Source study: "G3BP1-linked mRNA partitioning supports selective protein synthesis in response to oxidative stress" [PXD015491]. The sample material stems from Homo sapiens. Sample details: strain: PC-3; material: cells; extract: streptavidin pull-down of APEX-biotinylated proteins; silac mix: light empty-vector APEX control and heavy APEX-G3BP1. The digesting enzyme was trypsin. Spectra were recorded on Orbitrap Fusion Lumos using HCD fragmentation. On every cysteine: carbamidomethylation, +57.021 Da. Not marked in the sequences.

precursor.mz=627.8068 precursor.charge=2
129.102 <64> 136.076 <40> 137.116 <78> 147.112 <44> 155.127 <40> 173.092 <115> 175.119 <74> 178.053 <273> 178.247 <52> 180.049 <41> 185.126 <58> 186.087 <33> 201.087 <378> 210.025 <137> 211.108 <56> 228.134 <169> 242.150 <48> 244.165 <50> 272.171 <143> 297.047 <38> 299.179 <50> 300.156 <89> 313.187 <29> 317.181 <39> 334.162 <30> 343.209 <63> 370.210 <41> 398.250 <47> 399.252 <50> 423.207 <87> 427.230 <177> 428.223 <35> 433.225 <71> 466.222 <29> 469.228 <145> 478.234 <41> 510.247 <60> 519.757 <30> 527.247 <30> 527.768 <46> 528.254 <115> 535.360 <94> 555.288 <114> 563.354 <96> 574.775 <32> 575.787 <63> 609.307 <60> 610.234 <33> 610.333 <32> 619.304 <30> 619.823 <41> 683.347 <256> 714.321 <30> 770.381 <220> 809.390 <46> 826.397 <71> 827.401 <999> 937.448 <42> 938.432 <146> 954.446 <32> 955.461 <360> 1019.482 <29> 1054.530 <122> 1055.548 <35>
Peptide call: AEVQGSGAQGGAGR[+10.0083]
ID confidence: 99%
Modifications: a heavy SILAC label on R14
Calculated mass: 1253.5988 Da
Intensity explained: 59%
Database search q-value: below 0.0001
Source protein: 3'-5' exoribonuclease HELZ2 (HELZ2, Q9BYK8)
Neutral mass: 1253.599 Da
Order not fixed by the main ion series: A1-E2, G7-A8
Ions assigned: 173.09 a2 | 185.13 y1 | 186.09 internal QG | 201.09 b2 | 228.13 internal VQ | 242.15 y2 | 300.16 b3 | 313.19 y3 | 370.21 y4 | 427.23 y5 | 469.23 y11-H2O++ | 478.23 y11++ | 527.77 y12++ | 555.29 y6 | 683.35 y8 | 770.38 y9 | 809.39 y10-H2O | 827.40 y10 | 937.45 y11-H2O | 938.43 y11-NH3 | 955.46 y11 | 1054.53 y12